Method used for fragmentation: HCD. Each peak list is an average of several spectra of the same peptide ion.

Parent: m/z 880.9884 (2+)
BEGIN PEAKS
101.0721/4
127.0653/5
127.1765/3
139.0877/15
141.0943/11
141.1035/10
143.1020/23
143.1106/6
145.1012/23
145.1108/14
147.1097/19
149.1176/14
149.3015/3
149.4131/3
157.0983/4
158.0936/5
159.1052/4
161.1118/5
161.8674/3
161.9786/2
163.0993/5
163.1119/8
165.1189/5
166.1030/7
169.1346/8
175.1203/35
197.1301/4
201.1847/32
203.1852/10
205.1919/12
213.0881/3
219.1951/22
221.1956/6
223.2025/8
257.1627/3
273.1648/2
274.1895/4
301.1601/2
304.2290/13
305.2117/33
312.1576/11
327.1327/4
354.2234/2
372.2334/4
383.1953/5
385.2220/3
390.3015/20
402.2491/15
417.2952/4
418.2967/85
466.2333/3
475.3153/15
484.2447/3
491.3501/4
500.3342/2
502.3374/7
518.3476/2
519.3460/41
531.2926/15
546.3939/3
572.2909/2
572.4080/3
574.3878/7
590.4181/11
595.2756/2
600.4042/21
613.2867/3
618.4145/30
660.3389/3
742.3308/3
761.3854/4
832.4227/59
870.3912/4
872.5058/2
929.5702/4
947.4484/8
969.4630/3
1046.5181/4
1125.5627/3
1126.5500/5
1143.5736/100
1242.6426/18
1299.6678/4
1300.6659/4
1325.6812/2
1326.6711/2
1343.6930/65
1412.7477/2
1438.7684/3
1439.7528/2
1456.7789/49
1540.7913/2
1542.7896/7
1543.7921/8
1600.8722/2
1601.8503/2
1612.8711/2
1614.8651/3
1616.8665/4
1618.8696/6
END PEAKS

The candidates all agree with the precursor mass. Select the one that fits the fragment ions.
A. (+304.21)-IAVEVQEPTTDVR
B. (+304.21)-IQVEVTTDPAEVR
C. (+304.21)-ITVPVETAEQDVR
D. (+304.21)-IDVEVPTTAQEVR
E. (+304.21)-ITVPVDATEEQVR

Select E ((+304.21)-ITVPVDATEEQVR).

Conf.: confident, 99%
Peak assignments: 175.1203 is y1, 274.1895 is y2, 402.2491 is y3, 531.2926 is y4, 660.3389 is y5, 761.3854 is y6, 832.4227 is y7, 947.4484 is y8, 1046.5181 is y9, 1143.5736 is y10, 572.2909 is y10 2+, 1242.6426 is y11, 1343.6930 is y12, 418.2967 is b1, 519.3460 is b2, 618.4145 is b3, 929.5702 is b6, 158.0936 is y1-NH3, 257.1627 is y2-NH3, 385.2220 is y3-NH3, 1125.5627 is y10-H2O, 1126.5500 is y10-NH3, 1325.6812 is y12-H2O, 1326.6711 is y12-NH3, 600.4042 is b3-H2O, 390.3015 is a1, 491.3501 is a2, 590.4181 is a3, 169.1346 is int(VP-CO), 197.1301 is int(VP), 312.1576 is int(PVD), 383.1953 is int(PVDA), 484.2447 is int(PVDAT), 613.2867 is int(PVDATE), 101.0721 is Imm-Q, 305.2117 is cleaved tag